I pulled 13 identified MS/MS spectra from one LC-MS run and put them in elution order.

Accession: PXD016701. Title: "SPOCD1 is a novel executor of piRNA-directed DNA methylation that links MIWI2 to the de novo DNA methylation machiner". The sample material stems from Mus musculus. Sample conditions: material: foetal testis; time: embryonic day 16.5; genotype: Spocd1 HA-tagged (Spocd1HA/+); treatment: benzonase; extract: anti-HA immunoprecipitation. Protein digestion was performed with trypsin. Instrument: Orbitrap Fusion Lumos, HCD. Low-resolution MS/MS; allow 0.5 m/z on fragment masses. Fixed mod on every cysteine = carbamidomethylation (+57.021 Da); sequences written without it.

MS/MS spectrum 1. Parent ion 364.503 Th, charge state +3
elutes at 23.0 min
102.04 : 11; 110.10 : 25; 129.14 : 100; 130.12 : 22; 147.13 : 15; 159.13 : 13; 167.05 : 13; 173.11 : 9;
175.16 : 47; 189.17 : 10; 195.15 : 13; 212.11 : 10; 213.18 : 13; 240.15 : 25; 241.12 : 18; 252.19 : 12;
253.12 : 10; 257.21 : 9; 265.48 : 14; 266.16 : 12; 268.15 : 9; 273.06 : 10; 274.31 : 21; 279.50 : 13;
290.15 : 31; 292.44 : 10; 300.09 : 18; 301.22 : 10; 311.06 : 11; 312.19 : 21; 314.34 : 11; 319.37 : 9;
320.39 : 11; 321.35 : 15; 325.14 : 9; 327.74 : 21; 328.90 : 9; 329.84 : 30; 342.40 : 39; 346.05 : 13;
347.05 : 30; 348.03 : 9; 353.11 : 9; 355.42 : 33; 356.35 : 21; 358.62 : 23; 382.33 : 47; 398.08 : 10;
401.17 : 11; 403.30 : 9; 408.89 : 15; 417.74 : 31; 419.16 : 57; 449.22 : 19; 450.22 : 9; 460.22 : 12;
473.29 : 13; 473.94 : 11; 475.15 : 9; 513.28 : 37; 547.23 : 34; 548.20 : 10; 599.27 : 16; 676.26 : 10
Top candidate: QEASEKEDR
Confidence: very strong, 99%
Ions assigned:
ion	m/z
y1	175.16
y2	290.15
y3	419.16
y4	547.23
y4++	274.31
y5	676.26
y6++	382.33
y7++	417.74
y4 isotope	548.20

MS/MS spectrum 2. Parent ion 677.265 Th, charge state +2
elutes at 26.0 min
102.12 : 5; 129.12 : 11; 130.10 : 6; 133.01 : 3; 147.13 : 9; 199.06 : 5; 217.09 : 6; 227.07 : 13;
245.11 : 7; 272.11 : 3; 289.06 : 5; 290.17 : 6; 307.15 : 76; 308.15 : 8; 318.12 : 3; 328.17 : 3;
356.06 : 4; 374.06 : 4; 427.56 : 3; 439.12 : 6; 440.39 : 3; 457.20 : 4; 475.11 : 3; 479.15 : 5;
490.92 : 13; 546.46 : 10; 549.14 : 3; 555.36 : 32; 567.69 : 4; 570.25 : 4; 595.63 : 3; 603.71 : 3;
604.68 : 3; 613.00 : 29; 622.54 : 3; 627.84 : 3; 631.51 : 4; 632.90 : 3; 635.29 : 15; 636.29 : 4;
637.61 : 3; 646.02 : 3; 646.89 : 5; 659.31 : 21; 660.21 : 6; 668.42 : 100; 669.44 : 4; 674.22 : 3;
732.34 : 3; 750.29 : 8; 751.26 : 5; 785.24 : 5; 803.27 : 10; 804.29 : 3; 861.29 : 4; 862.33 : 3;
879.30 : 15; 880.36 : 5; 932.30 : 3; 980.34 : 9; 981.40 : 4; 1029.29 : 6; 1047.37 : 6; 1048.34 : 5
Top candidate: EDETEDRGDCK
Confidence: very strong, 99%
Ions assigned:
ion	m/z
y1	147.13
y2	307.15
y4	479.15
y5	635.29
y5++	318.12
y6	750.29
y7	879.30
y8	980.34
y8++	490.92
y9++	555.36
y10++	613.00
b2	245.11
b3	374.06
b4	475.11
b8	932.30
b9	1047.37
y1-H2O	129.12
y2-H2O	289.06
y2-NH3	290.17
y6-H2O	732.34
y7-H2O	861.29
y9-H2O++	546.46
b2-H2O	227.07
b3-H2O	356.06
b4-H2O	457.20
b9-H2O	1029.29
a1	102.12
a2	217.09
precursor-H2O++	668.42
y5 isotope	636.29
y7 isotope	880.36
y8 isotope	981.40
b9 isotope	1048.34

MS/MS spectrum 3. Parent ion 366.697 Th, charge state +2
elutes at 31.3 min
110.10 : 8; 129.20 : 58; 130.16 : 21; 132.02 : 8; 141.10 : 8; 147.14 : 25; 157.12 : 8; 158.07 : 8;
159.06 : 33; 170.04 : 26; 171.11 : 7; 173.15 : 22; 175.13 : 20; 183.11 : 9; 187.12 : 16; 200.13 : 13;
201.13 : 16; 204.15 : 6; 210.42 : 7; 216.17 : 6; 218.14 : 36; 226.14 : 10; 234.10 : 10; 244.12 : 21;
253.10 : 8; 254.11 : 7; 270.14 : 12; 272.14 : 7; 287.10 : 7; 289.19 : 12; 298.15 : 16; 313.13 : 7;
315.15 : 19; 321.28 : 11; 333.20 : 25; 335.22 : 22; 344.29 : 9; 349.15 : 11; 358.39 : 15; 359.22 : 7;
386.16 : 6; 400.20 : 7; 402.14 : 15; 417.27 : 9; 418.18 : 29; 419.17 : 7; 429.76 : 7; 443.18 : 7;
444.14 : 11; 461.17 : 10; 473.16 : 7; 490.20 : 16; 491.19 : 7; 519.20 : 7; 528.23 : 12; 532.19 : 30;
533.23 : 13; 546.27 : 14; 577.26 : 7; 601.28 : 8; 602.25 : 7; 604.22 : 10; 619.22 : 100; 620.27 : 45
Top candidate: EGGSLAAK
Confidence: strong, 85%
Other candidates: ATAAEAAK (very weak, 10%)
Different peptides fit this precursor.
Ions assigned (first sequence):
ion	m/z
y1	147.14
y2	218.14
y3	289.19
y4	402.14
y6	546.27
b2	187.12
b3	244.12
b5	444.14
y1-H2O	129.20
y2-H2O	200.13
y2-NH3	201.13
y3-NH3	272.14
b3-H2O	226.14
b4-H2O	313.13
a2	159.06
a3	216.17

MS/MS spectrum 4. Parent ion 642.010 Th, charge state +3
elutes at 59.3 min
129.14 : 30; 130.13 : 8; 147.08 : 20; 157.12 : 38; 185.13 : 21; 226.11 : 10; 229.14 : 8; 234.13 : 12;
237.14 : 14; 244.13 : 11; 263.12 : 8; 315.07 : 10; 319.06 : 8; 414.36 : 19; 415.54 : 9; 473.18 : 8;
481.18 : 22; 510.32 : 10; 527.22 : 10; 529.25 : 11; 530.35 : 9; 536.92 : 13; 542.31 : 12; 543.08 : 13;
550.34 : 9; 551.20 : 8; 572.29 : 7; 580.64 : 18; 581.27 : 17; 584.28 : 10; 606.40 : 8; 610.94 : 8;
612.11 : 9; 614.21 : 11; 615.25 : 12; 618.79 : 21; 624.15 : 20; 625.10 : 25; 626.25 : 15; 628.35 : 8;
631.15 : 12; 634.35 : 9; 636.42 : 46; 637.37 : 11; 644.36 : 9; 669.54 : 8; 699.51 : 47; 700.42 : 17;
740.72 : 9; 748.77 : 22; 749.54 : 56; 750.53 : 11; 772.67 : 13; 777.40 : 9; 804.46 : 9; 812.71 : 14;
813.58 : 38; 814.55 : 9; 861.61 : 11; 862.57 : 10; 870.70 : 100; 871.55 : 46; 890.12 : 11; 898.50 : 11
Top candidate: ALDKVFRPETKEEFSK
Confidence: very strong, 99%
Ions assigned:
ion	m/z
y1	147.08
y2	234.13
y4	510.32
y11++	699.51
y12++	748.77
y14++	870.70
b2	185.13
b5	527.22
b13++	772.67
y1-H2O	129.14
a2	157.12
precursor-H2O+++	636.42

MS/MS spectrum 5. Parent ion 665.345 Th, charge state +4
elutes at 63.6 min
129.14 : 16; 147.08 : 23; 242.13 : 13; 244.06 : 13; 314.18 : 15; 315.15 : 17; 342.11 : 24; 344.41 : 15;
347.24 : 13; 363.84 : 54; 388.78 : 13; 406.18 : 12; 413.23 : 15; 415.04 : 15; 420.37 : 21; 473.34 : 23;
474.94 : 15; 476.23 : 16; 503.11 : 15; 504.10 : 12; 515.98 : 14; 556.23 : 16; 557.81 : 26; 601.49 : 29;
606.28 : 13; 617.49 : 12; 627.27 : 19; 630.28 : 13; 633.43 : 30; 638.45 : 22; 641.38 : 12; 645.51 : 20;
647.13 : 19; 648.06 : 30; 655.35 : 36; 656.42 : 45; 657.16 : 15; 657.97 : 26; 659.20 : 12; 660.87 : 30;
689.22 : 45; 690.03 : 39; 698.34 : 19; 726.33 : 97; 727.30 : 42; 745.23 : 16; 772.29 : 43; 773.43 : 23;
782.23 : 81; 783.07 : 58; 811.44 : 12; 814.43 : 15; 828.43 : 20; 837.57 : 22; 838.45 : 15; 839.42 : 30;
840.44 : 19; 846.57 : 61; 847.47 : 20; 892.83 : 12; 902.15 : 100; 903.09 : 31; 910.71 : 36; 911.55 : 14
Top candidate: GTRPGSVAIQEGQPHQQDPSLQLSK
Confidence: very strong, 99%
Ions assigned:
ion	m/z
y1	147.08
y3	347.24
y7	772.29
y12++	689.22
y15++	846.57
y16++	910.71
b3	315.15
b6	556.23
b7	655.35
b8	726.33
b8++	363.84
b9	839.42
b9++	420.37
b13++	641.38
a7	627.27
a8	698.34
a9	811.44
y14++ or y22+++	782.23
precursor-H2O++++	660.87
b8 isotope	727.30
y7 isotope	773.43
b9 isotope	840.44

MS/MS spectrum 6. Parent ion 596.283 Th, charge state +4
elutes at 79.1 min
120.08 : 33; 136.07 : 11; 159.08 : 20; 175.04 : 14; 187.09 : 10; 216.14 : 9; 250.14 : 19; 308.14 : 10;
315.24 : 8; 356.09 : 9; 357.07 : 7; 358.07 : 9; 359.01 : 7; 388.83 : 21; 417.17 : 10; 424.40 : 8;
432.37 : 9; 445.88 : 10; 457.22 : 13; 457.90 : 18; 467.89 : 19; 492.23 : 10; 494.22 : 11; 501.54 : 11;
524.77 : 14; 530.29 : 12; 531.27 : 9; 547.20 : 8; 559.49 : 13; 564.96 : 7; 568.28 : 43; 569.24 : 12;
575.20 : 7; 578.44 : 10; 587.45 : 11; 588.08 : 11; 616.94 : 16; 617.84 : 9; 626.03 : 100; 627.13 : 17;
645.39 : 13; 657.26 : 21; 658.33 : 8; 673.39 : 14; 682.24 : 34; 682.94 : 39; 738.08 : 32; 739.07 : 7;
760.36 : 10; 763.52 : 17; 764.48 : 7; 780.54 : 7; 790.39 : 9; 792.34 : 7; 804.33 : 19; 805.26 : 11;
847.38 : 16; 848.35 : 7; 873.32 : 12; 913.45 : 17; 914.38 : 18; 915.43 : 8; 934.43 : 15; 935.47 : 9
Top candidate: VAHWYFSQLDSNSSDDINKR
Confidence: very strong, 99%
Ions assigned:
ion	m/z
y1	175.04
y3	417.17
y4	530.29
y5	645.39
y6	760.36
y7	847.38
y7++	424.40
y8	934.43
y8++	467.89
y9++	524.77
y10++	568.28
y11++	626.03
y12++	682.24
y18+++	738.08
b3	308.14
b4	494.22
b5	657.26
b6	804.33
b7-H2O	873.32
imm(F)	120.08
imm(Y)	136.07
imm(W)	159.08
b5 isotope	658.33
b6 isotope	805.26
y7 isotope	848.35
y8 isotope	935.47

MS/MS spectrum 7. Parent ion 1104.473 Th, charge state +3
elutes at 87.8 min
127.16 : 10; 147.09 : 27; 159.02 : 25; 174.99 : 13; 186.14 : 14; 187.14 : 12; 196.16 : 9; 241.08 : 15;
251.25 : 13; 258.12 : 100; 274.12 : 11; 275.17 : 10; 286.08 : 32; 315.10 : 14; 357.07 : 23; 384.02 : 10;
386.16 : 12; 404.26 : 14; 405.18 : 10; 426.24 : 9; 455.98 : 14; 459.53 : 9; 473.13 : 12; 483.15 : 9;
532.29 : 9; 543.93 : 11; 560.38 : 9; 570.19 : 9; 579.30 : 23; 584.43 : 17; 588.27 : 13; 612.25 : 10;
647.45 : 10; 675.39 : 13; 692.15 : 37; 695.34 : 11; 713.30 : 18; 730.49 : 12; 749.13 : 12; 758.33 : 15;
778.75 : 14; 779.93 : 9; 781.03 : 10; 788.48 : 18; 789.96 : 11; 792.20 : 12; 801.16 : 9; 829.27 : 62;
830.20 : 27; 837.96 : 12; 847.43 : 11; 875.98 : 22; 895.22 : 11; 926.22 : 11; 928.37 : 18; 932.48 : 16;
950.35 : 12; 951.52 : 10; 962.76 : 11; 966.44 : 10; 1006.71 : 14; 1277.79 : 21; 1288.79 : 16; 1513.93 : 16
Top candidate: WVASGEQWAVDACTSCSCVAGTVHCQTQR
Confidence: very strong, 99%
Ions assigned:
ion	m/z
y1	174.99
y3	404.26
y4	532.29
y5	692.15
y6	829.27
y7	928.37
y9++	543.93
y10++	579.30
y15++	875.98
y15+++	584.43
y17++	1006.71
y21+++	789.96
y22++	1277.79
y27++	1513.93
b2	286.08
b3	357.07
b5++	251.25
b7	758.33
y3-H2O	386.16
b4-H2O	426.24
b5-H2O	483.15
b6-H2O	612.25
a2	258.12
y16++ or b8-H2O	926.22
imm(W)	159.02
y6 isotope	830.20

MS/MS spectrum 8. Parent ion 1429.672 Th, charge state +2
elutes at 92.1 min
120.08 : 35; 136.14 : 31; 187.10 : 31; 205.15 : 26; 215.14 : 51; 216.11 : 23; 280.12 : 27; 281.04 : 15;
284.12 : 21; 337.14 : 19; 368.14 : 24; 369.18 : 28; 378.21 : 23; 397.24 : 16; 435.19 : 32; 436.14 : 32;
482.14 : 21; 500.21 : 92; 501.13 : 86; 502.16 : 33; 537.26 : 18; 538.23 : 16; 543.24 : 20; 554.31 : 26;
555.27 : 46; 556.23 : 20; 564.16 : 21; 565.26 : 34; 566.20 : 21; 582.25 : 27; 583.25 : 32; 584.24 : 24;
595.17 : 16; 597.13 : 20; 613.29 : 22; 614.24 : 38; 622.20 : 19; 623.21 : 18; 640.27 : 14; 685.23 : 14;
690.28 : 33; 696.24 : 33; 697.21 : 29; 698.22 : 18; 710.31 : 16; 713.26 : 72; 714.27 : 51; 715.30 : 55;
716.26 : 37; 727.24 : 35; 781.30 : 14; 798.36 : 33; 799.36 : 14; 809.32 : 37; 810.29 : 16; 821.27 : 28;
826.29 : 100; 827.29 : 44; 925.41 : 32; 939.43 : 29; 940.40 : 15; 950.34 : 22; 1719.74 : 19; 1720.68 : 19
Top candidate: LPADSENVLVTPSQDDQVEMSQNVDK
Confidence: strong, 90%
Ions assigned:
ion	m/z
y6	690.28
y7	821.27
y8	950.34
y15	1719.74
b4	397.24
b6	613.29
b7	727.24
b8	826.29
b9	939.43
b6-H2O	595.17
b7-NH3	710.31
b8-NH3	809.32
a4	369.18
a8	798.36
b8-NH3 isotope	810.29
b8 isotope	827.29
b9 isotope	940.40
y15 isotope	1720.68

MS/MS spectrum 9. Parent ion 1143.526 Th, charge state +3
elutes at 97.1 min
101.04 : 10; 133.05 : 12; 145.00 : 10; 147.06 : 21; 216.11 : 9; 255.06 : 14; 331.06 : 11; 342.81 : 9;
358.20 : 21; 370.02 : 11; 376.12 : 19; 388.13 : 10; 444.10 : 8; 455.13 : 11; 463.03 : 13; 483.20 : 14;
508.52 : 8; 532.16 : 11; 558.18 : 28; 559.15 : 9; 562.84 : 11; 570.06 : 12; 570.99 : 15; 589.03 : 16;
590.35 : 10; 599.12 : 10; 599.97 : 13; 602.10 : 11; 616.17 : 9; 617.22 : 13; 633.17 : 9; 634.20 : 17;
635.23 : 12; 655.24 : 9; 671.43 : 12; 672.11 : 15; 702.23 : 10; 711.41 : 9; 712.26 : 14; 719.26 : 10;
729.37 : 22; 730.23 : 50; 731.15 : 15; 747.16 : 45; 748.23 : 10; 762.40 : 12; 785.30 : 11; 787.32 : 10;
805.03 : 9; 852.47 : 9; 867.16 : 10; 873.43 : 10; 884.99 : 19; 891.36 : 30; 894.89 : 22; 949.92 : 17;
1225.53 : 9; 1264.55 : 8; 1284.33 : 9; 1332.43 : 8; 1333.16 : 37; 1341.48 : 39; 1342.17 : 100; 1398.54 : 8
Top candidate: CSQSGNLPGCQDNLEEELQKHIEESQALSK
Confidence: strong, 90%
Ions assigned:
ion	m/z
y1	147.06
y7	762.40
y8	891.36
y15++	884.99
y15+++	590.35
y16++	949.92
y21++	1264.55
y23++	1341.48
b3	376.12
b4	463.03
b6	634.20
b7	747.16
y2-H2O	216.11
b6-H2O	616.17
b7-NH3	730.23
a1	133.05
a7	719.26
b24++ or y24++	1398.54
b7-NH3 isotope	731.15
b7 isotope	748.23

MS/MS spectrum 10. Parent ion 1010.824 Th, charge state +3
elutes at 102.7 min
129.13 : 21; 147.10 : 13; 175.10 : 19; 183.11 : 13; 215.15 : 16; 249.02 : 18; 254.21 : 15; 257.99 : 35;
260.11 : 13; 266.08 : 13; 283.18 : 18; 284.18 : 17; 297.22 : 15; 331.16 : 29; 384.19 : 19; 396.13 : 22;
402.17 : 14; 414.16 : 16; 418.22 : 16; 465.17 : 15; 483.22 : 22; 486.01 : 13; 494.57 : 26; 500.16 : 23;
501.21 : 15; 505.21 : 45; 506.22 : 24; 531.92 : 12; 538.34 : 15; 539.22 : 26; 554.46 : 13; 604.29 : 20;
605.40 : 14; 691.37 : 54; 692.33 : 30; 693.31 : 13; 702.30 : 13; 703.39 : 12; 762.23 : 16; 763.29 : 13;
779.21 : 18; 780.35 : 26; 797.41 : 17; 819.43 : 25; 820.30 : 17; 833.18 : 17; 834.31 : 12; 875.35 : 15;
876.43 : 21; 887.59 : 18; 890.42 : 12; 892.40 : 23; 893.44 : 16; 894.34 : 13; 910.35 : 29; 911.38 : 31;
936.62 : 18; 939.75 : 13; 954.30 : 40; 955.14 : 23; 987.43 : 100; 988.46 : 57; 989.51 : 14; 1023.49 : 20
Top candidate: QHFSPLSLLTPCSSASNESPAQSVSSGVR
Confidence: very strong, 99%
Ions assigned:
ion	m/z
y1	175.10
y3	331.16
y4	418.22
y5	505.21
y6	604.29
y7	691.37
y8	819.43
y9	890.42
y10	987.43
y19++	954.30
b2	266.08
b4	500.16
b7	797.41
b8	910.35
b9	1023.49
b2-NH3	249.02
b3-NH3	396.13
b7-NH3	780.35
b8-H2O	892.40
y8 isotope	820.30
y10 isotope	988.46

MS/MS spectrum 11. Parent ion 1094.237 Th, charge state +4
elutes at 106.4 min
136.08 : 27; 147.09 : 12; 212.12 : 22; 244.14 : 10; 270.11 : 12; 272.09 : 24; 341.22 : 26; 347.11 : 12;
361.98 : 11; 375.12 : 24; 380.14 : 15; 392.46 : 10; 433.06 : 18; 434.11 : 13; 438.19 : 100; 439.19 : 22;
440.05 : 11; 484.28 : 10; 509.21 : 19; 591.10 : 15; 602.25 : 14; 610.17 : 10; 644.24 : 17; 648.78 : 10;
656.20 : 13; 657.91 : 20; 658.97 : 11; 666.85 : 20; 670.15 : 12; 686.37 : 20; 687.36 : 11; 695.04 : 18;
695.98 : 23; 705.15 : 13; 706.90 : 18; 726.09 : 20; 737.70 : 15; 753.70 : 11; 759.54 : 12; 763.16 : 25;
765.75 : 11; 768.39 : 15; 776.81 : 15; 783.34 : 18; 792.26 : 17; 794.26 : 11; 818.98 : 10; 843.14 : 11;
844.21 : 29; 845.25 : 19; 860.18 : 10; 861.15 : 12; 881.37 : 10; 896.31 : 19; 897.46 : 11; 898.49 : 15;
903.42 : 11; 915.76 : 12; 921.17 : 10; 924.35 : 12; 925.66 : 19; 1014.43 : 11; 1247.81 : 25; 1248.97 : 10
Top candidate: NQHCGGELGDYTGYIESPNYPGDYPANAECVWHIAPPPK
Confidence: strong, 90%
Ions assigned:
ion	m/z
y1	147.09
y2	244.14
y3	341.22
y4	438.19
y5	509.21
y7	759.54
b3	380.14
b7	783.34
b8	896.31
b12++	666.85
b14++	776.81
imm(Y)	136.08
y4 isotope	439.19
b8 isotope	897.46

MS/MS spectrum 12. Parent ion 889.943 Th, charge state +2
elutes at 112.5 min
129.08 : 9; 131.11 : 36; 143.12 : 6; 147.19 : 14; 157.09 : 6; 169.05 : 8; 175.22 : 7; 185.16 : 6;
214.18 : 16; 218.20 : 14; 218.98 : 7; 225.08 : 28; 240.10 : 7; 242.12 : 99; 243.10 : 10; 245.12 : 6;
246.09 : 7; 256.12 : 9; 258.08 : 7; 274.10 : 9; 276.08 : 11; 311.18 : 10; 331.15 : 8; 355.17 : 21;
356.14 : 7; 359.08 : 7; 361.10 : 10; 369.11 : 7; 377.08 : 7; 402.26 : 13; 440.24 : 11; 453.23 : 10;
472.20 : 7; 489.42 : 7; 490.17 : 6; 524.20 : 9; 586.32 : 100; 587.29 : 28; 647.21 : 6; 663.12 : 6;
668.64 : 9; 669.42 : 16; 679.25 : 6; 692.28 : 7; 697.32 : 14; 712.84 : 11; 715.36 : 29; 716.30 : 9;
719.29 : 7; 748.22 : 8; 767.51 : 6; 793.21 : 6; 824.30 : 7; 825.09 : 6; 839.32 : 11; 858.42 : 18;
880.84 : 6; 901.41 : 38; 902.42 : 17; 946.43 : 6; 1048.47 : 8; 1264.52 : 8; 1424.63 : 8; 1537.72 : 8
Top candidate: LQLCSEFWEPSALAK
Confidence: very strong, 99%
Ions assigned:
ion	m/z
y1	147.19
y2	218.20
y3	331.15
y4	402.26
y5	489.42
y6	586.32
y7	715.36
y8	901.41
y9	1048.47
y11	1264.52
y12	1424.63
y12++	712.84
y13	1537.72
b2	242.12
b3	355.17
y1-H2O	129.08
y5-NH3	472.20
y7-H2O	697.32
b2-NH3	225.08
a2	214.18
precursor-H2O++	880.84
b3 isotope	356.14
y6 isotope	587.29
y7 isotope	716.30
y8 isotope	902.42

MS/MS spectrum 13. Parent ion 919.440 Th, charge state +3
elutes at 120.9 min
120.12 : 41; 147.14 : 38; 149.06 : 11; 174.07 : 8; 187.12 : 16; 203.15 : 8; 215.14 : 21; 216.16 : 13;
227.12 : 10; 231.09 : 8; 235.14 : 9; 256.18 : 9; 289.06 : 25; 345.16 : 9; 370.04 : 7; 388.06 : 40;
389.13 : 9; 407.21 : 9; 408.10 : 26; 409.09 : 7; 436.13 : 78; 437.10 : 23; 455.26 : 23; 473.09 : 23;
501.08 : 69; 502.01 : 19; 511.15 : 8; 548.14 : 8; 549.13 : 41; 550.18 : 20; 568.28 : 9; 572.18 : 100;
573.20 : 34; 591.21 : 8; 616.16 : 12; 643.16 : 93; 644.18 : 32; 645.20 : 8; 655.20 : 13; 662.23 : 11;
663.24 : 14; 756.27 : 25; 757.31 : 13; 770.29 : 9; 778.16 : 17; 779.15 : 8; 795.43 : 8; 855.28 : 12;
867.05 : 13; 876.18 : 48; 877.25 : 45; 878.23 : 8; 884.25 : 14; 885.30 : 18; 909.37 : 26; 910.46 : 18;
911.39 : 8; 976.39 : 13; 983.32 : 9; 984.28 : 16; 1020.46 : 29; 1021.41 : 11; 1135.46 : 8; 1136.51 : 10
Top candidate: [+42.0106]-MDFLLSQEPASTCVPEPASQHTLR
Confidence: strong, 90%
Ions assigned:
ion	m/z
y8	909.37
y8++	455.26
y10	1135.46
y10++	568.28
y16++	876.18
b1	174.07
b2	289.06
b3	436.13
b4	549.13
b5	662.23
y9-H2O	1020.46
a3	408.10
imm(F)	120.12
b3 isotope	437.10
b4 isotope	550.18
y8 isotope	910.46
y9-H2O isotope	1021.41